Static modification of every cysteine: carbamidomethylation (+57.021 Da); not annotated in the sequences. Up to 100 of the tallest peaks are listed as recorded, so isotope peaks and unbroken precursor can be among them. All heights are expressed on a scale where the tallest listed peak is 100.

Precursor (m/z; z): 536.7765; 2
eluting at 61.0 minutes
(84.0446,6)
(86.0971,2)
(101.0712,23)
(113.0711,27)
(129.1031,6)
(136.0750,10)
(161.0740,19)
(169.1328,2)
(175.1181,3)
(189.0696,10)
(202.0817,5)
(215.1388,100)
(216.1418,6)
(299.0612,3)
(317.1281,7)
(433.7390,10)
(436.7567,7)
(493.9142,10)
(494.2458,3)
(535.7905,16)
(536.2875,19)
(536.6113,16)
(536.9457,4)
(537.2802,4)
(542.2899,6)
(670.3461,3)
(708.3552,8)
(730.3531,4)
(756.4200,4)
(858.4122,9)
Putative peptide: GMQADKVQPV
Confidence in the match: 90%
Also possible: none close
PTMs: none; Molecular formula: C45H77N13O15S; Theoretical neutral mass: 1071.5383 Da; Error: +0.2 ppm
Annotated peaks: immonium Q-NH3 84.0446 | immonium Q 101.0712 | a2 161.0740 | b2 189.0696 | y2 215.1388 | y2 M+1 216.1418 | b3 317.1281 | y8-H2O 2+ 433.7390 | b7 730.3531 | y7 756.4200 | b8 858.4122

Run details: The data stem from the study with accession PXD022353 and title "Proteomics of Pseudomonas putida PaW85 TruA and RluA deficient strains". The sample was sourced from Pseudomonas putida KT2440. The digestion used trypsin. Measured on LTQ Orbitrap XL.